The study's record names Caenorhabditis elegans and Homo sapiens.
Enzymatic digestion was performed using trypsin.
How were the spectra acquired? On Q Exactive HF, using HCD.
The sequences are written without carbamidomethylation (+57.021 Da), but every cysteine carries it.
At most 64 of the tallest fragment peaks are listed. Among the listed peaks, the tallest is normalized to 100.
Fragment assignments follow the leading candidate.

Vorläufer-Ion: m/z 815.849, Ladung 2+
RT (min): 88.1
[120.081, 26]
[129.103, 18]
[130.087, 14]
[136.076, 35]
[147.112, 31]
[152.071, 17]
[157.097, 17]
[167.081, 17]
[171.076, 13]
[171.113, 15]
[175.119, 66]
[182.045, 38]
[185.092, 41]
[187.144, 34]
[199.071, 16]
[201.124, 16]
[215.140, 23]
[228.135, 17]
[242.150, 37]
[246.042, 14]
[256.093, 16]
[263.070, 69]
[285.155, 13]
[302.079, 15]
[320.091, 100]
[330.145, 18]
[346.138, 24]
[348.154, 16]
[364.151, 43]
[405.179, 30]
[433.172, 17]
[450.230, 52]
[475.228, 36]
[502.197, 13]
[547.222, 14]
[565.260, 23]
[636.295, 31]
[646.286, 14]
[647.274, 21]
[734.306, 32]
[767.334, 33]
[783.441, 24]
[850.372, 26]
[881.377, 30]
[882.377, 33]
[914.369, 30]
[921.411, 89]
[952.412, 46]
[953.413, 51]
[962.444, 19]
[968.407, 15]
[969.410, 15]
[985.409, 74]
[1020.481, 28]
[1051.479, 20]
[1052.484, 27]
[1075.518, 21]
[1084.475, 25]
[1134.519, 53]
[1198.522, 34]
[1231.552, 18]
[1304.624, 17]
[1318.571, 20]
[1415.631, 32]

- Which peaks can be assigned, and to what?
  175.119 y1 +R, 450.230 y4 +STS, 565.260 y5 +D, 636.295 y6 +A, 767.334 y7 +M, 914.369 y8 +M[+15.9949], 985.409 y9 +A, 1084.475 y10 +V, 1198.522 y11 +N, 263.070 b2 +DM[+15.9949], 320.091 b3 +G, 433.172 b4 +L, 547.222 b5 +N, 646.286 b6 +V, 850.372 y8-CH4SO, 921.411 y9-CH4SO, 1020.481 y10-CH4SO, 1134.519 y11-CH4SO, 1304.624 y13-CH4SO, 199.071 b2-CH4SO, 256.093 b3-CH4SO, 302.079 b3-H2O, 405.179 a4, 285.155 int. GLN

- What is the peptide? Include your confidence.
  DM[+15.9949]GLNVAM[+15.9949]MADSTSR (prob. 95%)

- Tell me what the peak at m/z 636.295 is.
  m/z 636.295 is assigned as y6, that is, the last 6 residues (ADSTSR), charge 1+.